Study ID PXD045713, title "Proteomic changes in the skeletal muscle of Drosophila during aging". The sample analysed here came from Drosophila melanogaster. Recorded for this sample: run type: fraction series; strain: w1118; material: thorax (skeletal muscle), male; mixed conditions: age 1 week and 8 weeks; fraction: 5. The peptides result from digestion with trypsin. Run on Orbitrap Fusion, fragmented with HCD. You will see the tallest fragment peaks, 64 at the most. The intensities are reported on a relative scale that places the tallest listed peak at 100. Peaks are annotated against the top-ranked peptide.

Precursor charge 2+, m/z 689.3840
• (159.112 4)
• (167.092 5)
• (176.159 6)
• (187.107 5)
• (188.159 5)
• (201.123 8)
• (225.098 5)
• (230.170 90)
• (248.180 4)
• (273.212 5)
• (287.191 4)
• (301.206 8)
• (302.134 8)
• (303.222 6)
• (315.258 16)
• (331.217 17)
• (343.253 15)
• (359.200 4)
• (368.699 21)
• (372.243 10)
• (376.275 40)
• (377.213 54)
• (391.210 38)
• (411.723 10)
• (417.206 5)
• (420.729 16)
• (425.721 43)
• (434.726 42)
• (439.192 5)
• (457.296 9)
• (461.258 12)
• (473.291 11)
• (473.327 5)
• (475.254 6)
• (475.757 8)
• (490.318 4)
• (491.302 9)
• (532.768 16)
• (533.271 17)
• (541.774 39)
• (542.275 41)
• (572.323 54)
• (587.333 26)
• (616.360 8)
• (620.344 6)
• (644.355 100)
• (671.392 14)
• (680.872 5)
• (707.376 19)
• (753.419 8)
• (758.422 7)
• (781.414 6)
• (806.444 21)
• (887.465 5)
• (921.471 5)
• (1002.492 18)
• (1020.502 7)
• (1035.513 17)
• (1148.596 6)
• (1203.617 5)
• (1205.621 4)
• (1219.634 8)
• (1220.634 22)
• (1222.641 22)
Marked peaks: 376.275 [y1], 491.302 [y2], 620.344 [y3], 707.376 [y4], 806.444 [y5], 921.471 [y6], 1035.513 [y7], 343.253 [b1], 457.296 [b2], 572.323 [b3], 671.392 [b4], 758.422 [b5], 887.465 [b6], 1002.492 [b7], 473.291 [y2-H2O], 315.258 [a1], 680.872 [precursor-NH3++], 302.134 [int(DVS)], 230.170 [cleaved tag]
Peptide matches: {"[TMT6plex]-INDVSEDK[TMT6plex]": "99%"}
Modifications: a TMT 6/10/11-plex tag on the N-terminus and a TMT 6/10/11-plex tag on K8
Molecular formula: C53[13C]8H102N12[15N]2O21
Precursor error: -1.3 ppm
Bonds covered: 7 of 7
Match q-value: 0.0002
Source protein: Calbindin-32 (Cbp53E, P41044)
Precursor neutral mass: 1376.753 Da
Order taken from the database: none